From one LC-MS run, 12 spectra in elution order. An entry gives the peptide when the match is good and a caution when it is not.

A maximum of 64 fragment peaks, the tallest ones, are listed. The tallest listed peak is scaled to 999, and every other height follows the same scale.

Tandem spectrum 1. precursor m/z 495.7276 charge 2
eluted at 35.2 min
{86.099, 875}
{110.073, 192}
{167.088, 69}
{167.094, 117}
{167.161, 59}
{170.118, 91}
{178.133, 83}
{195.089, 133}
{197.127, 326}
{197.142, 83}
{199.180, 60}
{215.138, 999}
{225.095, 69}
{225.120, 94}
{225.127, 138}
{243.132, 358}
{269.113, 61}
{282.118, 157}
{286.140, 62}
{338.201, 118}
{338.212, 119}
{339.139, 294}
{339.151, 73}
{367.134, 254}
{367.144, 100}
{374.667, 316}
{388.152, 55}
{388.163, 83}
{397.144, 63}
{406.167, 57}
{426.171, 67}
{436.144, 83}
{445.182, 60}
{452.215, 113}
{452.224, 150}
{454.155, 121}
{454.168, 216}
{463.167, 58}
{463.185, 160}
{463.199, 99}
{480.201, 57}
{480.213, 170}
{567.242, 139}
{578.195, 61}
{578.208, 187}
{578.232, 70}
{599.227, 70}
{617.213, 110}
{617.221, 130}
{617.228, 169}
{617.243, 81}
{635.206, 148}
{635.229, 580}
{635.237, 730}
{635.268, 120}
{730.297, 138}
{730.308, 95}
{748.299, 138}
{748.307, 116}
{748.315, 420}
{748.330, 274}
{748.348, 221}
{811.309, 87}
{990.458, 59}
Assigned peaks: 269.113 -> y(2), 406.167 -> y(3), 463.199 -> y(4), 578.232 -> y(5), 635.237 -> y(6), 748.330 -> y(7), 374.667 -> y(7) 2+, 243.132 -> b(2), 388.163 -> y(3)-H2O, 445.182 -> y(4)-H2O, 617.228 -> y(6)-H2O, 730.308 -> y(7)-H2O, 225.120 -> b(2)-H2O, 338.212 -> b(3)-H2O, 215.138 -> a(2), 990.458 -> prec, 167.094 -> int. GH-CO, 195.089 -> int. GH, 282.118 -> int. GHS, 286.140 -> int. LGD, 367.134 -> int. GDGH, 397.144 -> int. DGHS, 86.099 -> imm(L/I), 110.073 -> imm(H)
Peptide call: ELLGDGHSY, probability 0.99

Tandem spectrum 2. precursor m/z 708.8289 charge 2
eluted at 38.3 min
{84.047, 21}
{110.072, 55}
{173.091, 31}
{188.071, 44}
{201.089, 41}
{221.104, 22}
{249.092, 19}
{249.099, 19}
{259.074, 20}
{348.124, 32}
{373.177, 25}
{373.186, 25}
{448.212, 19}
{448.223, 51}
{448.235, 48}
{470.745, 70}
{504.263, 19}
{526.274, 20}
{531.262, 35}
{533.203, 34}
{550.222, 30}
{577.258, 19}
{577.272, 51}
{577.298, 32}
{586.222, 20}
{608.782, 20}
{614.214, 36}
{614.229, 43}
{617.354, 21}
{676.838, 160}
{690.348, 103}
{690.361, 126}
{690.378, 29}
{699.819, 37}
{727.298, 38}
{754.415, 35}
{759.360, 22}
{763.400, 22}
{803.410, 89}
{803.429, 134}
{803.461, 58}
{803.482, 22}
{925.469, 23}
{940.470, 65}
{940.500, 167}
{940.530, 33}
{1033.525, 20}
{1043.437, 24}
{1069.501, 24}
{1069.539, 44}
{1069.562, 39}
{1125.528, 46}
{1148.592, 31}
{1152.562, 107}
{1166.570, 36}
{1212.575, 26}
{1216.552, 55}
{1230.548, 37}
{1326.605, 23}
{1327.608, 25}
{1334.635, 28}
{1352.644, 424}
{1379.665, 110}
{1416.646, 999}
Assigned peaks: 448.235 -> y(3), 577.272 -> y(4), 690.361 -> y(5), 803.429 -> y(6), 940.500 -> y(7), 470.745 -> y(7) 2+, 1069.539 -> y(8), 608.782 -> y(9) 2+, 201.089 -> b(2), 348.124 -> b(3), 614.229 -> b(5), 727.298 -> b(6), 1125.528 -> b(9), 1212.575 -> b(10), 526.274 -> y(8)-H2O 2+, 1327.608 -> y(10)-H2O, 550.222 -> b(5)-CH4SO, 173.091 -> a(2), 699.819 -> prec-H2O 2+, 110.072 -> imm(H)
Peptide call: AEM(ox)EHLLERSW, probability 0.99

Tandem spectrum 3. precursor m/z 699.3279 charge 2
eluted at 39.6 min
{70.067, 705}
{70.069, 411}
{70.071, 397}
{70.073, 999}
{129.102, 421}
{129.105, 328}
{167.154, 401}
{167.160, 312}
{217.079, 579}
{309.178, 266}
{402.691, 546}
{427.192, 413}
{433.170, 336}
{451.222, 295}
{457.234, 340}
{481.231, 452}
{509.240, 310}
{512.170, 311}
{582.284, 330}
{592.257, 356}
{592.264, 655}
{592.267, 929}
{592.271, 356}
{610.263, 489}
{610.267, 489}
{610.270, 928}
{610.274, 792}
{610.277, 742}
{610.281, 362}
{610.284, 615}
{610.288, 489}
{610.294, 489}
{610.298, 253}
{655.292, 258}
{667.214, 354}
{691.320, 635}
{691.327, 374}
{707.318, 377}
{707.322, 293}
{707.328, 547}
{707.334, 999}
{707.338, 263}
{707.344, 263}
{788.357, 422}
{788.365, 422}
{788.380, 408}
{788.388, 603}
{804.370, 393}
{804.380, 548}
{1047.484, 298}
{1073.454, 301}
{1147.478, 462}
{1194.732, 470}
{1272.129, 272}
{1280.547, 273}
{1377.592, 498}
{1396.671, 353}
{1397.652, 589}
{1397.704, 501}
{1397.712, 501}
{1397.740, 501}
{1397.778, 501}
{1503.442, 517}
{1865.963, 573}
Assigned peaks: 691.327 -> y(6), 788.380 -> y(7), 610.284 -> b(7), 707.334 -> b(8), 804.380 -> b(9), 592.271 -> b(7)-H2O, 582.284 -> a(7), 1397.652 -> prec
Peptide call: TPEGGPAPPPYSEV, probability 0.30; alternatively KENHTPEMKHF, probability 0.10
The fragments do not clearly separate these candidates.

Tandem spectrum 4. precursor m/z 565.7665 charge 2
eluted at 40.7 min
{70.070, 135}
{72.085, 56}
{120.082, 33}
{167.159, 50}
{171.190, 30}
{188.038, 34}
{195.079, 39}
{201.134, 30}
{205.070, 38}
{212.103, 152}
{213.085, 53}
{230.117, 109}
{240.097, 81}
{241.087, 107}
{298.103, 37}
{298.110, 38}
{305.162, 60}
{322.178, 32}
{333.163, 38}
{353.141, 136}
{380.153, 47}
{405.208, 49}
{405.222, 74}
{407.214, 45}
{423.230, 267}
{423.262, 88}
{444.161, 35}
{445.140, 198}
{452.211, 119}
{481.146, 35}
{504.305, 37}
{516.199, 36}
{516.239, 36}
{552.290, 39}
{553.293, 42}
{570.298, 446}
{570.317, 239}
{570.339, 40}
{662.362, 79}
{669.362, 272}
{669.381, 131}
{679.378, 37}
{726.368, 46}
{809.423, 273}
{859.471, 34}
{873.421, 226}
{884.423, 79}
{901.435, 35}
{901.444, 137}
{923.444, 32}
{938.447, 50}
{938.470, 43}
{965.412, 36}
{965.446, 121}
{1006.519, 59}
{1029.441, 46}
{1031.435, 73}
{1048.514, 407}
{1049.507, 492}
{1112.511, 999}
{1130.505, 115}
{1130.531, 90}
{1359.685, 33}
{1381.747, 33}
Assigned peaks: 423.230 -> y(3), 570.298 -> y(4), 669.362 -> y(5), 873.421 -> y(7), 965.446 -> b(8), 305.162 -> y(2)-NH3, 405.222 -> y(3)-H2O, 552.290 -> y(4)-H2O, 809.423 -> y(7)-CH4SO, 938.470 -> y(8)-CH4SO, 240.097 -> b(2)-H2O, 298.103 -> b(3)-NH3, 445.140 -> b(4)-NH3, 901.444 -> b(8)-CH4SO, 230.117 -> a(2), 120.082 -> imm(F)
Peptide call: QEGM(ox)VFTRF, probability 0.99

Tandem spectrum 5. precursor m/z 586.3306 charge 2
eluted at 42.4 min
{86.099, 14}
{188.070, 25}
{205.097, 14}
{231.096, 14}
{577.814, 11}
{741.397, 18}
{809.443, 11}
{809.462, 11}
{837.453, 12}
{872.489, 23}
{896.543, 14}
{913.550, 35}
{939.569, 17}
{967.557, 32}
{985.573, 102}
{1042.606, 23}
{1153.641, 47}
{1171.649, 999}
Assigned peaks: 205.097 -> y(1), 1042.606 -> y(8), 741.397 -> b(6), 967.557 -> b(8), 896.543 -> y(7)-NH3, 837.453 -> b(7)-NH3, 231.096 -> a(2), 939.569 -> a(8), 577.814 -> prec-NH3 2+, 86.099 -> imm(L/I)
Peptide call: EEAVRRLIW, probability 0.90

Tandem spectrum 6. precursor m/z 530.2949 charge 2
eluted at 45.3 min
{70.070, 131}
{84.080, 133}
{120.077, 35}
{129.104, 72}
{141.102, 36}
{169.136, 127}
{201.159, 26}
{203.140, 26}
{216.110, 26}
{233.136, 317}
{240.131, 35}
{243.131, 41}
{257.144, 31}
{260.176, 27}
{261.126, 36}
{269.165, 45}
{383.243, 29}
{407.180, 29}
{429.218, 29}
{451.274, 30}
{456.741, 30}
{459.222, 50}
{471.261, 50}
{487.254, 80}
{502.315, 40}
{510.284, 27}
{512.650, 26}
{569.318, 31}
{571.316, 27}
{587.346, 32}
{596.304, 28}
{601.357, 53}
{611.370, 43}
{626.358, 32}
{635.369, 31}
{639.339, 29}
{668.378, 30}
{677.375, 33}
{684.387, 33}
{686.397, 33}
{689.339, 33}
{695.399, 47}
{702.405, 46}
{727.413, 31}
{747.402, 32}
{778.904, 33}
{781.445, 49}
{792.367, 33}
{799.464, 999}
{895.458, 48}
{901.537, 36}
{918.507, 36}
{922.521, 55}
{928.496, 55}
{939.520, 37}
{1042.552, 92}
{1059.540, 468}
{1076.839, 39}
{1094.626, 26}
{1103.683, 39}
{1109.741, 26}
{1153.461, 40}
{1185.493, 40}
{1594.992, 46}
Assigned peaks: 203.140 -> y(2), 601.357 -> y(5), 702.405 -> y(6), 799.464 -> y(7), 261.126 -> b(2), 459.222 -> b(4), 928.496 -> b(8), 471.261 -> y(4)-NH3, 781.445 -> y(7)-H2O, 233.136 -> a(2)
Peptide call: M(ox)LPTLREAL, probability 0.85

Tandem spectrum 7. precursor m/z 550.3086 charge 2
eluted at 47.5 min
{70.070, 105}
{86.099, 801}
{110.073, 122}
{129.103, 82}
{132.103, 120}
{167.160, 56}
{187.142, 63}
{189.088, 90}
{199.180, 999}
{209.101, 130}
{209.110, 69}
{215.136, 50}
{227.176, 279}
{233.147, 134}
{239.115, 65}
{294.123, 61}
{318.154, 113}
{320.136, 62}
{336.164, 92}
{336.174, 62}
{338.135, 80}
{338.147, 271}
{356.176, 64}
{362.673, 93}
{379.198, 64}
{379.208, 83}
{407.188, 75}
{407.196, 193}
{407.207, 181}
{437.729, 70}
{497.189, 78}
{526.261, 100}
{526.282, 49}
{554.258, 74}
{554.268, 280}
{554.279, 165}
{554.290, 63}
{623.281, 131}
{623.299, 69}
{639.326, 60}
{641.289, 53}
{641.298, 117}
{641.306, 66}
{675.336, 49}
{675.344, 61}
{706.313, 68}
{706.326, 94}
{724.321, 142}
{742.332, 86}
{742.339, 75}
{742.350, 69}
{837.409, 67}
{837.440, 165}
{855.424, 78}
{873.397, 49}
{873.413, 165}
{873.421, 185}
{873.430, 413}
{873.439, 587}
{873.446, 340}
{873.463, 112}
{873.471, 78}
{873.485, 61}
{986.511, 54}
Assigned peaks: 132.103 -> y(1), 233.147 -> y(2), 675.344 -> y(6), 873.446 -> y(8), 986.511 -> y(9), 227.176 -> b(2), 215.136 -> y(2)-H2O, 855.424 -> y(8)-H2O, 199.180 -> a(2), 318.154 -> int. PTH-H2O, 336.164 -> int. PTH, 554.268 -> int. PTHAF, 641.306 -> int. PTHAFS, 86.099 -> imm(L/I), 110.073 -> imm(H)
Peptide call: LLPTHAFSTL, probability 0.70

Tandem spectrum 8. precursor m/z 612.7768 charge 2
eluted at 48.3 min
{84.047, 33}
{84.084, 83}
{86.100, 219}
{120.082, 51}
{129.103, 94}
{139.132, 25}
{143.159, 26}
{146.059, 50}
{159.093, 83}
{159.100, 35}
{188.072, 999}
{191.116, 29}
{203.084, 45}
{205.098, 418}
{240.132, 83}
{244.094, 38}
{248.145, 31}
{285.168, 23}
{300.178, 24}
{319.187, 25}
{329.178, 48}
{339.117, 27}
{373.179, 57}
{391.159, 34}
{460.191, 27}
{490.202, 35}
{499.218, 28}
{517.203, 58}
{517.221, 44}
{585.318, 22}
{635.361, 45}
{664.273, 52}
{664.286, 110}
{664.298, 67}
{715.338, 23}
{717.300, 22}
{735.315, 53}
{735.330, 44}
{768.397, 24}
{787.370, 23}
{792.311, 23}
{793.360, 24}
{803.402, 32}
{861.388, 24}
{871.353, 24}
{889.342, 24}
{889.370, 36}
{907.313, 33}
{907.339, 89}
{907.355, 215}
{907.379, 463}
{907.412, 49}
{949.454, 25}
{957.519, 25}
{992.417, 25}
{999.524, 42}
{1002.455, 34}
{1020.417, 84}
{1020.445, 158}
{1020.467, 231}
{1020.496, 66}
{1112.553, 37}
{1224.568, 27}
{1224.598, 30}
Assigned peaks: 205.098 -> y(1), 373.179 -> b(3), 517.221 -> b(5), 664.298 -> b(6), 735.330 -> b(7), 907.379 -> b(9), 1020.467 -> b(10), 240.132 -> b(2)-H2O, 499.218 -> b(5)-H2O, 889.370 -> b(9)-H2O, 1002.455 -> b(10)-H2O, 244.094 -> int. AGD, 120.082 -> imm(F), 159.093 -> imm(W)
Peptide call: KEDGSFAGDIW, probability 0.99

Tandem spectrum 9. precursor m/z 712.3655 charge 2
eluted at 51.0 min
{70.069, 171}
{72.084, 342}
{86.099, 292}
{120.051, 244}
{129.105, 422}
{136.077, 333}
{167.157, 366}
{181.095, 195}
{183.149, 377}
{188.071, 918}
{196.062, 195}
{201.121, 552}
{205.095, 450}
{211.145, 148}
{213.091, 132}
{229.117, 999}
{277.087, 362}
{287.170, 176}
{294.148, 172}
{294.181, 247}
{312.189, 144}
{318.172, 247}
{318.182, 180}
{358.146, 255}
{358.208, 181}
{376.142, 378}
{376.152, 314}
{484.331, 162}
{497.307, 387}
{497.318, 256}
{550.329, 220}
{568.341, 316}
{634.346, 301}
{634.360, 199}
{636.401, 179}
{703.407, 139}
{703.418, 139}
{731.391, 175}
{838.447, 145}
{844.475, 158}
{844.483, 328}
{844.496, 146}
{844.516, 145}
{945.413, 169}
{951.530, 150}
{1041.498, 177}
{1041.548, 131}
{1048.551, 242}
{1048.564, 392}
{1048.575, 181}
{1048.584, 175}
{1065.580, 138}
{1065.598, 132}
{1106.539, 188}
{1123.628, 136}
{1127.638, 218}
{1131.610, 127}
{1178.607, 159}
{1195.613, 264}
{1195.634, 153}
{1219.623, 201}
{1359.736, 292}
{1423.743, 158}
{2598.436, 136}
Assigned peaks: 205.095 -> y(1), 318.182 -> y(2), 838.447 -> y(7), 951.530 -> y(8), 1048.584 -> y(9), 1195.613 -> y(10), 229.117 -> b(2), 376.152 -> b(3), 1106.539 -> b(10), 1219.623 -> b(11), 1131.610 -> y(10)-CH4SO, 1178.607 -> y(10)-NH3, 358.146 -> b(3)-H2O, 201.121 -> a(2), 287.170 -> int. TGK, 294.181 -> int. PLT-H2O, 312.189 -> int. PLT, 358.208 -> int. TGKA, 497.307 -> int. PLTGK, 568.341 -> int. PLTGKA, 86.099 -> imm(L/I), 136.077 -> imm(Y)
Peptide call: VEM(ox)PLTGKAYLW, probability 0.99

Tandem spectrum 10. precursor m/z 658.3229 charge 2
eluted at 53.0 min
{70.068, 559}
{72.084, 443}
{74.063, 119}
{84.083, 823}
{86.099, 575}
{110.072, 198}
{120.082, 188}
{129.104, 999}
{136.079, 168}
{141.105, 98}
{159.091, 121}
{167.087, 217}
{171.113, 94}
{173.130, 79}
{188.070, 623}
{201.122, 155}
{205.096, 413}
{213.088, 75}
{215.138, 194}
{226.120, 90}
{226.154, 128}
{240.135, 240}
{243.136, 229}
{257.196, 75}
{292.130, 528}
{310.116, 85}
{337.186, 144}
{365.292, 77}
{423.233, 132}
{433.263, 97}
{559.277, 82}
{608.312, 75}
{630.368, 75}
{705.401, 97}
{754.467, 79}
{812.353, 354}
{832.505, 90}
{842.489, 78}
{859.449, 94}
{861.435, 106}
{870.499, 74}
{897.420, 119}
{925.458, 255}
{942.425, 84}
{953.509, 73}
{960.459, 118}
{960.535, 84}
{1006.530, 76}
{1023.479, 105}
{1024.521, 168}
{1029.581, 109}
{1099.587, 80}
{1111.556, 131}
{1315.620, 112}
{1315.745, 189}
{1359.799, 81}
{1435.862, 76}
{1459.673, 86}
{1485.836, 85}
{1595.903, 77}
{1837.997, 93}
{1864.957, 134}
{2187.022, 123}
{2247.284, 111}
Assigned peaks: 205.096 -> y(1), 292.130 -> y(2), 243.136 -> b(2), 812.353 -> b(7), 925.458 -> b(8), 1024.521 -> b(9), 1111.556 -> b(10), 942.425 -> y(8)-H2O, 1006.530 -> b(9)-H2O, 215.138 -> a(2), 310.116 -> int. DHG, 72.084 -> imm(V), 86.099 -> imm(L/I), 110.072 -> imm(H), 159.091 -> imm(W)
Peptide call: LELM(ox)DHGIVSW, probability 0.75

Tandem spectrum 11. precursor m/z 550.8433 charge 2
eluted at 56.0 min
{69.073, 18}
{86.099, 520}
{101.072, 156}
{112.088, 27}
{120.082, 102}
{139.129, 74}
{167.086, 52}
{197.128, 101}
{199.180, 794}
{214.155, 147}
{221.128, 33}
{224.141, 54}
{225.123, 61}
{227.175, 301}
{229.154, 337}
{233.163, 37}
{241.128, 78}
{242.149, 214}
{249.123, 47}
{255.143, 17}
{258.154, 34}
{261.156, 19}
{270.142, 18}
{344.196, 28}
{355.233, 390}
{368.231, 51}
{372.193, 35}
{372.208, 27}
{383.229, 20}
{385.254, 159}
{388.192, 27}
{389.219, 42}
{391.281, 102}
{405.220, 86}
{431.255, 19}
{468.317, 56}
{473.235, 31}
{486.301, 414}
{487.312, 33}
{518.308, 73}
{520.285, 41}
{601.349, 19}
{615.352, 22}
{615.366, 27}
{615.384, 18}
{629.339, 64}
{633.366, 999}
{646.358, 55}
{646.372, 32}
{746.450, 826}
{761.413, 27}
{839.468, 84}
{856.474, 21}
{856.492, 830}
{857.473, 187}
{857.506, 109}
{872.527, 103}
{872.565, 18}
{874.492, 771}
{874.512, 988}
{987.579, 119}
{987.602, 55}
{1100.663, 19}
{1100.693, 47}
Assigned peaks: no ion series assigned
Peptide call: no confident match

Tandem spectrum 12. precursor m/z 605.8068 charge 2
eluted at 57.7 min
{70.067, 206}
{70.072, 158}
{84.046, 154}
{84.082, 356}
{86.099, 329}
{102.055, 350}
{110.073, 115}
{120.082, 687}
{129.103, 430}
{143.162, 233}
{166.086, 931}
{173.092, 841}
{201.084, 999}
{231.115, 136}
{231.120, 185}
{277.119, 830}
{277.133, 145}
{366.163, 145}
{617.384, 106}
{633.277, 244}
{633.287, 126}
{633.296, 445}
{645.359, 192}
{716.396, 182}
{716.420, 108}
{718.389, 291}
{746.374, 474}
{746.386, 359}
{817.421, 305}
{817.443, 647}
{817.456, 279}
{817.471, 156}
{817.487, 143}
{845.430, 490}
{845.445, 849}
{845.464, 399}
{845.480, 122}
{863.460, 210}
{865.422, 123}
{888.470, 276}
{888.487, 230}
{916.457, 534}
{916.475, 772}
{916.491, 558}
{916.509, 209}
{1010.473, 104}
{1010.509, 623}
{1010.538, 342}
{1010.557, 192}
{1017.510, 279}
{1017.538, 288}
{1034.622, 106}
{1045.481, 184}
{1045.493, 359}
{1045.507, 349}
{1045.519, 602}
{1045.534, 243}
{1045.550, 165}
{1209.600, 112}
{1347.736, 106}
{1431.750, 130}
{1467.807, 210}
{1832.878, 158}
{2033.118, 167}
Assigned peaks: 166.086 -> y(1), 366.163 -> y(3), 863.460 -> y(7), 1010.538 -> y(8), 201.084 -> b(2), 633.296 -> b(5), 746.386 -> b(6), 845.445 -> b(7), 916.491 -> b(8), 1045.534 -> b(9), 277.119 -> y(2)-H2O, 716.420 -> y(6)-H2O, 173.092 -> a(2), 718.389 -> a(6), 817.456 -> a(7), 888.487 -> a(8), 1017.538 -> a(9), 86.099 -> imm(L/I), 102.055 -> imm(E), 120.082 -> imm(F)
Peptide call: AEFERLVAEF, probability 0.99

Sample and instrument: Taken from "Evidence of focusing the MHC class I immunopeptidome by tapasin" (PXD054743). The sample was prepared from Homo sapiens. The study asks whether the peptide-editing chaperone tapasin focuses the MHC class I peptide repertoire toward high-affinity ligands. MHC class I peptides were eluted from 721.220 cells engineered to express tapasin and one of three closely related allomorphs: HLA-B*44:02 (tapasin dependent), HLA-B*44:05 (tapasin independent) or HLA-B*44:05 W147A (tapasin dependent). The peptides of each line were fractionated into pools and analysed by mass spectrometry. The sample: strain: LCL 721.220; material: B-lymphoblast cell line; genotype: HLA-B*44:02 with tapasin; extract: MHC class I immunoaffinity purified peptides, acid eluted; fraction: 3. Take into account that no protease digestion was applied to these peptides. Instrument used: TripleTOF 5600.